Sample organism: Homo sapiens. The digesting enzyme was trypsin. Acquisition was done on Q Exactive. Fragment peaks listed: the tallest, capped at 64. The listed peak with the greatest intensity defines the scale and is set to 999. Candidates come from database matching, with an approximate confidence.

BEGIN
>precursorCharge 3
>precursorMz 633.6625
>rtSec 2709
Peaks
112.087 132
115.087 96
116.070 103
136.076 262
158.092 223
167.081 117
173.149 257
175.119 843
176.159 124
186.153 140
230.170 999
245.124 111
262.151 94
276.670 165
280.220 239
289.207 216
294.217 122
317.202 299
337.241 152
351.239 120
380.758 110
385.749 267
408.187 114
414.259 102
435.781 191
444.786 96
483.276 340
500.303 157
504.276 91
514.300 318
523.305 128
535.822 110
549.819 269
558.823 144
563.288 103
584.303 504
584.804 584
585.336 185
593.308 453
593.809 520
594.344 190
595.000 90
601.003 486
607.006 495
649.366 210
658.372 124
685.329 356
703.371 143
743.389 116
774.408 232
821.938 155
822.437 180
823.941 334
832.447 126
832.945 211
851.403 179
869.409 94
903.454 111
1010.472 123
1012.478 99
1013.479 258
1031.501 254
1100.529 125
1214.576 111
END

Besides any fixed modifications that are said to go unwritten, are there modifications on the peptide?
Yes. Mods: a TMT 6/10/11-plex tag on the N-terminus, a TMT 6/10/11-plex tag on K1 and phosphorylation on S3.

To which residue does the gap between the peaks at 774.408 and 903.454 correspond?
They sit 129.046 apart, and that matches glutamate (E) (residue mass 129.043).

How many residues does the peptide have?
13 residues.

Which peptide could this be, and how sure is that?
[TMT6plex]-K[TMT6plex]NS[Phospho]GAEAAQLSER (almost certain)

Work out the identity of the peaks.
imm R-NH3 = 112.087 | y1-NH3 = 158.092 | y1 = 175.119 | whole tag = 230.170 | b1++ = 294.217 | b2++ = 351.239 | b3-H3PO4++ = 385.749 | b4-H3PO4++ = 414.259 | y4 = 504.276 | b6-H3PO4++ = 514.300 | b7-H3PO4++ = 549.819 | b6++ = 563.288 | b8-H3PO4++ = 585.336 | precursor-H3PO4+++ = 601.003 | b9-H3PO4++ = 649.366 | y6 = 703.371 | y7 = 774.408 | y8 = 903.454 | y10 = 1031.501 | y11-H3PO4 = 1100.529 | y12-H3PO4 = 1214.576

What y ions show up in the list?
y1, y4, y6, y7, y8 and y10.

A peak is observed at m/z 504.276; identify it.
The signal at m/z 504.276 is annotated y4: the last 4 residues (LSER), charge 1+.

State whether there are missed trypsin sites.
1 skipped, after K1.